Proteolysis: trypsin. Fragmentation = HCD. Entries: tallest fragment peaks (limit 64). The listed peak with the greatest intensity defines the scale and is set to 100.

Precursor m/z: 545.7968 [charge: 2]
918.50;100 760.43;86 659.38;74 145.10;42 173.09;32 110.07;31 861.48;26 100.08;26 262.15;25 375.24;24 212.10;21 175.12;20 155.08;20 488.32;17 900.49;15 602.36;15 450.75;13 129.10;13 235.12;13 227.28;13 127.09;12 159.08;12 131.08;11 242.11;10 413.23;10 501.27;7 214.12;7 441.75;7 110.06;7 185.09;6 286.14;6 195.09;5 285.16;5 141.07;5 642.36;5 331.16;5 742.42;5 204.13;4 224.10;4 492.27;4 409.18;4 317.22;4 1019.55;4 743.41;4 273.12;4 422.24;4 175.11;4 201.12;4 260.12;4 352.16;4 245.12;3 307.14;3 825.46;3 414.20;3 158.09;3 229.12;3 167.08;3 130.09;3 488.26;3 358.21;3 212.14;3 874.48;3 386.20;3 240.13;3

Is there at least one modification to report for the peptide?
Nope.

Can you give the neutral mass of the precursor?
1089.579 Da [(m/z − 1.00728) × 2].

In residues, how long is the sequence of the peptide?
Residue count: 11.

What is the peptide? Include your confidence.
- ATGTTGNLISR | 0.99

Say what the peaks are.
175.12 -> y1 +R | 262.15 -> y2 +S | 375.24 -> y3 +I | 488.32 -> y4 +L | 602.36 -> y5 +N | 659.38 -> y6 +G | 760.43 -> y7 +T | 861.48 -> y8 +T | 918.50 -> y9 +G | 1019.55 -> y10 +T | 173.09 -> b2 +AT | 331.16 -> b4 +GT | 158.09 -> y1-NH3 | 245.12 -> y2-NH3 | 358.21 -> y3-NH3 | 642.36 -> y6-NH3 | 742.42 -> y7-H2O | 743.41 -> y7-NH3 | 422.24 -> y8-H2O++ | 900.49 -> y9-H2O | 450.75 -> y9-H2O++ | 501.27 -> y10-H2O++ | 155.08 -> b2-H2O | 212.10 -> b3-H2O | 414.20 -> b5-H2O | 145.10 -> a2 | 131.08 -> internal TG-CO | 141.07 -> internal TG-H2O | 159.08 -> internal TG | 201.12 -> internal IS | 242.11 -> internal TGT-H2O | 260.12 -> internal TGT | 273.12 -> internal TGN | 285.16 -> internal GNL | 386.20 -> internal TGNL

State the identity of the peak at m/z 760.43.
It is y7 at m/z 760.43: the last 7 residues (TGNLISR), charge 1+.

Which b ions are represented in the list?
b2 and b4.

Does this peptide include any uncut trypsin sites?
None were missed.